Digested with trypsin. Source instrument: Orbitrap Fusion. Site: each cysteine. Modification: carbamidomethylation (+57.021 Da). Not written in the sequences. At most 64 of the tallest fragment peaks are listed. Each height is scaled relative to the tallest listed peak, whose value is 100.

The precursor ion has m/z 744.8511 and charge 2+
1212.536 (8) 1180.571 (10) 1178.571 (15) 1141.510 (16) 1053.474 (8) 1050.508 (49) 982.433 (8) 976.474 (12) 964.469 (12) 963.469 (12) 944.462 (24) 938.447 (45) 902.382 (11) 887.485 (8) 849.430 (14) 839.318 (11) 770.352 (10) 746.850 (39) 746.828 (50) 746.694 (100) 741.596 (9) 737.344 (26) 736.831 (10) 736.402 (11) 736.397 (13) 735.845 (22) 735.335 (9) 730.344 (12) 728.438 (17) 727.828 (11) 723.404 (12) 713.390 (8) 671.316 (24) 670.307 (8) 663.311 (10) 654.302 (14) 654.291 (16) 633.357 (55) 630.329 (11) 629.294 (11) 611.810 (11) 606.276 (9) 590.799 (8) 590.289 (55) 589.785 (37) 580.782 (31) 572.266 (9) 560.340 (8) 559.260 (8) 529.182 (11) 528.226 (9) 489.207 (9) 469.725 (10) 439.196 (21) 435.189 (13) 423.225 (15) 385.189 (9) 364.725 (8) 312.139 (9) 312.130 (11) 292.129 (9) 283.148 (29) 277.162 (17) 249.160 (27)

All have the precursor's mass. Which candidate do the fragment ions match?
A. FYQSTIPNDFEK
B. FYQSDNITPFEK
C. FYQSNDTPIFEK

Option C.

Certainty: very strong, 99%
Assigned peaks:
mz,ion
283.15,a2
423.23,y3
439.20,b3
580.78,y10-18^2+
589.79,y10^2+
633.36,y5
671.32,y11^2+
735.85,precursor-18^2+
839.32,b7-17
849.43,y7
963.47,y8
964.47,y8 iso1
1050.51,y9
1178.57,y10